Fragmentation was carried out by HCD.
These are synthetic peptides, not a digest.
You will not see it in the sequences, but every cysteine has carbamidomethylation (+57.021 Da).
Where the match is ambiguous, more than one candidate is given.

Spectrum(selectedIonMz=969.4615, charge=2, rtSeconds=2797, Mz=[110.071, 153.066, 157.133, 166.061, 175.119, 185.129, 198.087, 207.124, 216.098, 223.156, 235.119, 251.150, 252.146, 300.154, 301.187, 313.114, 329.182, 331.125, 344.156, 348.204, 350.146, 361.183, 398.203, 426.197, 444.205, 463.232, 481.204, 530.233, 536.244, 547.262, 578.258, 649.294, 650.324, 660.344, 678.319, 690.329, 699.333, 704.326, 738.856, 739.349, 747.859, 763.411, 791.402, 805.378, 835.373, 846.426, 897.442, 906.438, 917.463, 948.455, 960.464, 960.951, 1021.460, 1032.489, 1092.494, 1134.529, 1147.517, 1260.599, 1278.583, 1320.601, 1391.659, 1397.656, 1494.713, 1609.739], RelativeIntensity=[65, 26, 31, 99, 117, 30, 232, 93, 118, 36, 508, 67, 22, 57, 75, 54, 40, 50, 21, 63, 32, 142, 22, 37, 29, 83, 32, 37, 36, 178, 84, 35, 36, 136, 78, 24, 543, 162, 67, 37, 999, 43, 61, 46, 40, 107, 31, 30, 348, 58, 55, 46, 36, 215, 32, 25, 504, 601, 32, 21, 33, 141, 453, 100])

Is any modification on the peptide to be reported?
No, none to report.

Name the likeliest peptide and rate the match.
GSAIDPHLDDAWLWGER
Est. probability: 99%
Other candidates: none found

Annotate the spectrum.
747.859 -> y12(2+), 1260.599 -> y10, 699.333 -> y11(2+), 235.119 -> internal PH, 1147.517 -> y9, 1494.713 -> y12, 917.463 -> y7, 198.087 -> b3-H2O, 1032.489 -> y8, 547.262 -> y4, 361.183 -> y3, 1397.656 -> y11, 660.344 -> y5, 216.098 -> b3, 175.119 -> y1, 846.426 -> y6, 1609.739 -> y13, 207.124 -> internal PH-CO, 578.258 -> internal PHLDD, 463.232 -> internal IDPH, 678.319 -> b7, 301.187 -> a4, 251.150 -> internal HL, 738.856 -> y12-H2O(2+), 110.071 -> H immonium, 348.204 -> internal PHL, 791.402 -> b8, 300.154 -> internal AID, 960.464 -> prec-H2O(2+), 960.951 -> prec-NH3(2+), 805.378 -> y13(2+), 763.411 -> a8, 329.182 -> b4, 739.349 -> y12-NH3(2+), 426.197 -> b5-H2O, 530.233 -> y4-NH3, 650.324 -> a7, 223.156 -> internal HL-CO, 1021.460 -> b10, 649.294 -> internal PHLDDA, 1391.659 -> b13, 350.146 -> internal DPH, 481.204 -> internal HLDD, 1278.583 -> b12, 1092.494 -> b11, 157.133 -> internal AI-CO, 185.129 -> internal AI, 906.438 -> b9, 444.205 -> b5, 690.329 -> y11-H2O(2+), 344.156 -> y3-NH3

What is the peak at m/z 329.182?
At m/z 329.182 the ion is b4, which denotes the first 4 residues (GSAI), charge 1+.

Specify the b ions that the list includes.
b3, b4, b5, b7, b8, b9, b10, b11, b12 and b13.

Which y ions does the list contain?
y1, y3, y4, y5, y6, y7, y8, y9, y10, y11, y12 and y13.